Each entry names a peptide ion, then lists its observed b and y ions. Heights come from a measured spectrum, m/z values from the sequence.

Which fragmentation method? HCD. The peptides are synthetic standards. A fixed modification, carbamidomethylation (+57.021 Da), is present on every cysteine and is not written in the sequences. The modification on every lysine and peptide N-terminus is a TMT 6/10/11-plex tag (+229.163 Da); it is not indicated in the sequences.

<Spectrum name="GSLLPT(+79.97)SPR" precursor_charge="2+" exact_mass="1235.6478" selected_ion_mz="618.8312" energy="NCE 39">
<mass_to_charge>600.392 487.308 175.119 374.224 272.172 359.204 287.192</mass_to_charge>
<I>999 549 250 160 150 130 80</I>
<annotation>"b4" "b3" "y1" "b2" "y2" "y3" "b1"</annotation>
</Spectrum>

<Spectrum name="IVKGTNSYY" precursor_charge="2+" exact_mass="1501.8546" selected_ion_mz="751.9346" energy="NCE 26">
<mass_to_charge>661.398 579.866 536.350 1160.615 343.254 1061.547 442.323 479.328 799.581 428.805 345.145 957.650 1158.725</mass_to_charge>
<I>999 539 250 240 220 120 90 80 60 40 30 20 20</I>
<annotation>"b8++" "b7++" "b6++" "y8" "b1" "y7" "b2" "b5++" "b3" "b4++" "y2" "b5" "b7"</annotation>
</Spectrum>

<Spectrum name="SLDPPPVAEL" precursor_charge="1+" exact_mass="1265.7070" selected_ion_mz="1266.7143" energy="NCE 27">
<mass_to_charge>545.313 722.408 625.356 642.366 935.540 1135.620 430.286 739.419 1006.577 528.303 837.435 317.202</mass_to_charge>
<I>999 719 100 60 40 40 30 30 30 20 20 10</I>
<annotation>"b3" "y7" "y6" "b4" "b7" "b9" "b2" "b5" "b8" "y5" "y8" "b1"</annotation>
</Spectrum>

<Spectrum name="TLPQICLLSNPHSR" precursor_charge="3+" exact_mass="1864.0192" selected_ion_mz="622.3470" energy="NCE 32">
<mass_to_charge>669.413 697.338 810.422 444.302 782.497 1083.536 496.263 923.506 942.528 610.306 1055.612 1196.620 262.151 248.635 542.272 175.119 399.210 405.714 331.218 349.172 541.355 305.656 462.257 1168.696 1369.771 200.109 711.370</mass_to_charge>
<I>999 819 669 599 500 450 430 400 250 210 130 100 90 70 60 50 50 50 40 40 30 20 20 20 20 10 10</I>
<annotation>"b4" "y6" "y7" "b2" "b5" "y9" "y4" "y8" "b6" "y5" "b7" "y10" "y2" "y4++" "y9++" "y1" "y3" "y7++" "b1" "y6++" "b3" "y5++" "y8++" "b8" "b10" "y3++" "y12++"</annotation>
</Spectrum>

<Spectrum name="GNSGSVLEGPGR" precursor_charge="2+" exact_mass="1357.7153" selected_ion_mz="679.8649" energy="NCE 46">
<mass_to_charge>386.215 632.320 731.389 175.119 545.288 287.192 329.193 401.235 488.267 844.473 515.257 628.341 973.515 871.463 727.410 958.495 232.140 814.442 1030.537 1072.538</mass_to_charge>
<I>999 899 450 420 260 190 170 170 120 120 80 80 60 50 40 40 30 30 20 20</I>
<annotation>"y4" "b5" "b6" "y1" "b4" "b1" "y3" "b2" "b3" "b7" "y5" "y6" "b8" "y9" "y7" "y10" "y2" "y8" "b9" "y11"</annotation>
</Spectrum>

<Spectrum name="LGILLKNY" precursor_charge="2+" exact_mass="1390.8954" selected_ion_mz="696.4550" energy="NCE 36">
<mass_to_charge>513.360 626.444 343.254 548.897 1049.656 400.276 653.382 605.918 879.550 766.466 739.528 992.634 296.124</mass_to_charge>
<I>999 949 809 759 749 719 679 639 589 549 539 140 10</I>
<annotation>"b3" "b4" "b1" "b6++" "y7" "b2" "y3" "b7++" "y5" "y4" "b5" "y6" "y2"</annotation>
</Spectrum>

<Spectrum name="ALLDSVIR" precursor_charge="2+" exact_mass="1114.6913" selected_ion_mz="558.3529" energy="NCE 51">
<mass_to_charge>642.402 175.119 301.207 414.291 474.303 527.375 729.434 288.203 387.271 589.330 815.499</mass_to_charge>
<I>999 949 679 629 509 250 210 110 40 40 20</I>
<annotation>"b4" "y1" "b1" "b2" "y4" "b3" "b5" "y2" "y3" "y5" "y7"</annotation>
</Spectrum>

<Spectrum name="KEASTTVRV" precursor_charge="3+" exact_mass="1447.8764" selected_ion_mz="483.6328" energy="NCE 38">
<mass_to_charge>538.821 488.297 358.739 588.355 394.258 437.774 662.383 294.218 733.420 575.351 862.463 274.187 118.086 373.256 1076.635</mass_to_charge>
<I>999 440 400 340 160 160 120 110 110 100 100 60 50 30 10</I>
<annotation>"b6++" "b5++" "b2++" "b7++" "b3++" "b4++" "y6" "b1++" "y7" "y5" "y8" "y2" "y1" "y3" "b6"</annotation>
</Spectrum>

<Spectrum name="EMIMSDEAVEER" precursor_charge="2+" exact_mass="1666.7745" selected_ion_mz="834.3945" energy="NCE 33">
<mass_to_charge>304.162 175.119 732.352 603.337 359.213 490.253 936.437 1065.479 734.378 1136.516 1309.576 934.411 1178.536 1235.585 1364.628 821.410 433.204 847.379 1493.670 532.273</mass_to_charge>
<I>999 825 803 717 695 630 630 565 326 282 239 195 195 174 174 130 87 87 87 43</I>
<annotation>"y2" "y1" "y6" "b3" "b1" "b2" "b6" "b7" "b4" "b8" "y11" "y8" "y10" "b9" "b10" "b5" "y3" "y7" "b11" "y4"</annotation>
</Spectrum>

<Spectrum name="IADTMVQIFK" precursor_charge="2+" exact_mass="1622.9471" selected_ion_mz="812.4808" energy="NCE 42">
<mass_to_charge>529.318 343.254 376.276 523.344 630.366 761.406 414.291 860.475 636.428 988.534 764.487 863.555 1101.618 1095.643</mass_to_charge>
<I>999 749 749 549 509 490 320 240 210 140 130 70 30 20</I>
<annotation>"b3" "b1" "y1" "y2" "b4" "b5" "b2" "b6" "y3" "b7" "y4" "y5" "b8" "y7"</annotation>
</Spectrum>